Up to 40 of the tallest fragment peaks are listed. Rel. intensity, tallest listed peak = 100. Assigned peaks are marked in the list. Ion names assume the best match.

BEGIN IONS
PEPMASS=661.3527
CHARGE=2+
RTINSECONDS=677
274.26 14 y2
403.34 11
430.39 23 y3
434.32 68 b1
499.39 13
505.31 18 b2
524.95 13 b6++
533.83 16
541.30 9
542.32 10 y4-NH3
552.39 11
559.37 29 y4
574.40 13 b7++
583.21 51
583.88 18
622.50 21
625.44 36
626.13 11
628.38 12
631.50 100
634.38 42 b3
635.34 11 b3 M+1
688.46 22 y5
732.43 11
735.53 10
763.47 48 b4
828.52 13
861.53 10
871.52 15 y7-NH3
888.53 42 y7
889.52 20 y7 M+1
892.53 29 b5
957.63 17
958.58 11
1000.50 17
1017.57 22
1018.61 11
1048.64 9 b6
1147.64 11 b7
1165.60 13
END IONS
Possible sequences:
#1 (itraq8)-EAEEERVR 99%
Intensity explained: 50%
Bonds covered: 7 of 7
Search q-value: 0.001
From protein: Tyrosine-protein kinase BAZ1B (Baz1b, A6J0E2)
Position in protein: 868-875
Observed mass: 1320.691 Da
Order not shown by the fragments: none

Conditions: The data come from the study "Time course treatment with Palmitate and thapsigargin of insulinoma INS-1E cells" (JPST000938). organism=Rattus rattus. Cleaved with trypsin. Instrument used: LTQ Orbitrap Velos. Fragmentation used: CID. Fragments were measured at unit resolution, so match them within 0.5 m/z.